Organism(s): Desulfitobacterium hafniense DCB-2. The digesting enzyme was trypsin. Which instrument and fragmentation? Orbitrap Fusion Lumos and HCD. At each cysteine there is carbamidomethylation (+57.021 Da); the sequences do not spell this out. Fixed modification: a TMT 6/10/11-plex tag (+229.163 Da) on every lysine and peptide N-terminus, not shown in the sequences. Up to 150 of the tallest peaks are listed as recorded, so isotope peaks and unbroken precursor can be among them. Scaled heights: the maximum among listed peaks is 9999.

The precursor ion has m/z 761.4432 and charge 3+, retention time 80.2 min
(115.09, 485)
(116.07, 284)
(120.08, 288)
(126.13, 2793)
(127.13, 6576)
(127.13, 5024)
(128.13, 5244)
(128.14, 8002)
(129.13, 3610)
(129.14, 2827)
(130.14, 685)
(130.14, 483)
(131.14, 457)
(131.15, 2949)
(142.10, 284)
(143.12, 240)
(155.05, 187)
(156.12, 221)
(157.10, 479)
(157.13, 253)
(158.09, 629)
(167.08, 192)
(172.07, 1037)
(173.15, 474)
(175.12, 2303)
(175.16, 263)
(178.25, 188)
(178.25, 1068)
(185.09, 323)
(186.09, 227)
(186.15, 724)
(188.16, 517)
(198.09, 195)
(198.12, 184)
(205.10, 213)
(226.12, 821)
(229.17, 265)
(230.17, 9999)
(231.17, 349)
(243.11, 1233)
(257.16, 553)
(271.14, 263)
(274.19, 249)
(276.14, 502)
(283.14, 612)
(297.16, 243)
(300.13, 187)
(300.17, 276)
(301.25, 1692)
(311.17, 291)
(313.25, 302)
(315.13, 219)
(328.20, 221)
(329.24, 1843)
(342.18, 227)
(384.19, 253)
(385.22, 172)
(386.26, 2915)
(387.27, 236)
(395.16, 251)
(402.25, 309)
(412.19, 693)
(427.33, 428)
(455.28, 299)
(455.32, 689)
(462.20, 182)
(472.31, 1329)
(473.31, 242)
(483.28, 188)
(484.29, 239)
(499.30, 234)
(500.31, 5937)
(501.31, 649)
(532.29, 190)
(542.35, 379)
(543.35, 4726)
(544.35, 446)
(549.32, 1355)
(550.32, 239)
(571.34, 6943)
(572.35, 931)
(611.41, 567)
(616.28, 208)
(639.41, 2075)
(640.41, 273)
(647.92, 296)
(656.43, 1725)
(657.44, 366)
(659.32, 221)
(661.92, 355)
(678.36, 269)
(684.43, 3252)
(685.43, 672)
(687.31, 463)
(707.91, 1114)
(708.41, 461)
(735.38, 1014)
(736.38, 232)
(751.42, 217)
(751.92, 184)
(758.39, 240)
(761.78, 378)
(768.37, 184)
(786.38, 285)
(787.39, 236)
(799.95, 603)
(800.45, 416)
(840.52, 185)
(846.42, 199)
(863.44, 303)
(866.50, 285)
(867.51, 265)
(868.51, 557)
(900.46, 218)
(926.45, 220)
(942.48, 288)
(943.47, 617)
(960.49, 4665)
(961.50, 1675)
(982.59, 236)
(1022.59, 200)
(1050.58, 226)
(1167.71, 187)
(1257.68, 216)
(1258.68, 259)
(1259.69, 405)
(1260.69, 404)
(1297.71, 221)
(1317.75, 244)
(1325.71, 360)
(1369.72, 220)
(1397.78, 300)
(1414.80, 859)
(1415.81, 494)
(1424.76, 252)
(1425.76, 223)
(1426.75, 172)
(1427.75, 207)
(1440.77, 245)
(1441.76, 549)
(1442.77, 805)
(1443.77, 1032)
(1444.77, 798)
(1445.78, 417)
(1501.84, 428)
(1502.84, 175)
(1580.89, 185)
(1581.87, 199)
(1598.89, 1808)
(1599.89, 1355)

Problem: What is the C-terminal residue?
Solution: R (arginine).

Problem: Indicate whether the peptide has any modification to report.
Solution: Negative.

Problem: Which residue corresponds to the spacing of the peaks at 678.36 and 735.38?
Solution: Difference 57.02, in line with glycine (G) (residue mass 57.02).

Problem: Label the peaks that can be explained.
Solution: 175.12 y1 +R; 274.19 y2 +V; 402.25 y4 +GA; 549.32 y5 +F; 678.36 y6 +E; 735.38 y7 +G; 863.44 y8 +Q; 960.49 y9 +P; 1317.75 y10 +K; 1414.80 y11 +P; 707.91 y11(2+); 1501.84 y12 +S; 751.42 y12(2+); 1598.89 y13 +P; 799.95 y13(2+); 329.24 b1 +V; 386.26 b2 +G; 500.31 b3 +N; 571.34 b4 +A; 684.43 b5 +I; 868.51 b7 +PS; 661.92 b9(2+) +PK; 158.09 y1-NH3; 257.16 y2-NH3; 328.20 y3-NH3; 385.22 y4-NH3; 532.29 y5-NH3; 846.42 y8-NH3; 942.48 y9-H2O; 943.47 y9-NH3; 1397.78 y11-NH3; 1580.89 y13-H2O; 1581.87 y13-NH3; 483.28 b3-NH3; 301.25 a1; 472.31 a3; 543.35 a4; 656.43 a5; 840.52 a7; 157.10 int. PS-CO; 167.08 int. PS-H2O; 172.07 int. GN; 185.09 int. PS; 186.09 int. NA; 198.12 int. PQ-CO; 205.10 int. FG; 226.12 int. PQ; 243.11 int. GNA; 276.14 int. FGA; 283.14 int. PQG; 315.13 int. QGE; 412.19 int. PQGE; 427.33 int. PK-CO; 455.32 int. PK; 462.20 int. QGEF; 542.35 int. SPK; 616.28 int. PQGEFG; 639.41 int. PSPK; 866.50 int. PKPQGE; 120.08 Imm-F; 230.17 whole tag; 126.13 reporter ion; 127.13 reporter ion; 127.13 reporter ion; 128.13 reporter ion; 128.14 reporter ion; 129.13 reporter ion; 129.14 reporter ion; 130.14 reporter ion; 130.14 reporter ion; 131.14 reporter ion; 131.15 reporter ion; 231.17 whole tag iso1; 387.27 b2 iso1; 473.31 a3 iso1; 501.31 b3 iso1; 544.35 a4 iso1; 550.32 y5 iso1; 572.35 b4 iso1; 640.41 int. PSPK iso1; 657.44 a5 iso1; 685.43 b5 iso1; 708.41 y11(2+) iso1; 736.38 y7 iso1; 751.92 y12(2+) iso1; 800.45 y13(2+) iso1; 867.51 int. PKPQGE iso1; 961.50 y9 iso1; 1415.81 y11 iso1; 1502.84 y12 iso1; 1599.89 y13 iso1

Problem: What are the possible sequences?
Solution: VGNAIPSPKPQGEFGAVR (99%)

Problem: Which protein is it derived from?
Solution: Molybdopterin oxidoreductase (Dhaf_3471, B8FQ28), residues 442 to 459.

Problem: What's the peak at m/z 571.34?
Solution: m/z 571.34 is assigned as b4, that is, the first 4 residues (VGNA), charge 1+.

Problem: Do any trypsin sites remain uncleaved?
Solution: No.